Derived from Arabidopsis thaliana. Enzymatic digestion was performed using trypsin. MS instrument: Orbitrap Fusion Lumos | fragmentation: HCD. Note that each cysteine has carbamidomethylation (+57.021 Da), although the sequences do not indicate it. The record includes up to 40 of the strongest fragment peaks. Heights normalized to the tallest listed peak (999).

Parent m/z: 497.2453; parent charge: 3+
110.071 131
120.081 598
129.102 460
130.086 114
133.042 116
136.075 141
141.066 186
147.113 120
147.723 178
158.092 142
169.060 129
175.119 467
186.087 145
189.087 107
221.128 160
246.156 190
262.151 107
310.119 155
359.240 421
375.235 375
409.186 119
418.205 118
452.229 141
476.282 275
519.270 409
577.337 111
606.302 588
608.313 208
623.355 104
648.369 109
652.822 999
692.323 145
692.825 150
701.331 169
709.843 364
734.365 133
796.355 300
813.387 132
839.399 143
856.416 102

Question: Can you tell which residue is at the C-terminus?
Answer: Arginine, R.

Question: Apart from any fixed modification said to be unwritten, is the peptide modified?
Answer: No, none to report.

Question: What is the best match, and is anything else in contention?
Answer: ANGLRDEGASCLAR - very high

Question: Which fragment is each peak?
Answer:
133.042,imm. C(cam)
158.092,a2
169.060,b2-NH3
175.119,y1
186.087,b2
246.156,y2
359.240,y3
519.270,y4
606.302,y5
652.822,y12²⁺
701.331,y13-NH3²⁺
709.843,y13²⁺
734.365,y7
796.355,b8-NH3
813.387,b8

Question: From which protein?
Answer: T10O24.12 (Q9XIK2), residues 592 to 605 (shared; other genes: 2).